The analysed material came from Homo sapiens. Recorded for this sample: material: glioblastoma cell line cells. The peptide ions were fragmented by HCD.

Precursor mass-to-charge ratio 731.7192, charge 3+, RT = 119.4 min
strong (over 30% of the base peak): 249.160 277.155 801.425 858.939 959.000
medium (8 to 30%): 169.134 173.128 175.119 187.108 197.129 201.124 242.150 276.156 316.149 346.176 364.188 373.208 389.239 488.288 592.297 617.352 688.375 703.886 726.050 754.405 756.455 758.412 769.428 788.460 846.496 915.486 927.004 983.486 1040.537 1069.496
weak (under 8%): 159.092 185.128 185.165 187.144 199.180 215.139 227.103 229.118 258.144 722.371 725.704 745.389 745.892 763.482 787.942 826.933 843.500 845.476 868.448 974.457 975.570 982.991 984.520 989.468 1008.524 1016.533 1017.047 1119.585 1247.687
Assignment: LYSLDPEQKEM[Oxidation]LIEVIEK
How sure: high
Not ruled out: nothing close
PTMs: oxidation on M11; Monoisotopic mass: 2192.1286 Da; Error: +3.2 ppm; Explained intensity: 66%; Backbone bonds with an ion: 11 of 17; Protein match: AP-3 complex subunit beta-1 (AP3B1, O00203); Position in protein: 177-194; Organism: Homo sapiens; Order taken from the database: P6-E7, E10-I13, E14-V15, E17-K18
Fragment ions: 173.13 [SL-28 internal], 201.12 [SL internal], 227.10 [PE internal], 229.12 [LD internal], 249.16 [a2], 258.14 [y2-18], 276.16 [y2], 277.16 [b2], 316.15 [SLD internal], 346.18 [b3-18], 364.19 [b3], 389.24 [y3], 592.30 [b5], 617.35 [y5], 688.38 [y11(2+)], 725.70 [prec-18(3+)], 726.05 [prec-17(3+)], 769.43 [y13-64(2+)], 801.43 [y13(2+)], 858.94 [y14(2+)], 915.49 [y15(2+)], 927.00 [y16-64(2+)], 959.00 [y16(2+)], 1008.52 [y17-64(2+)], 1040.54 [y17(2+)], 1119.59 [y9], 1247.69 [y10]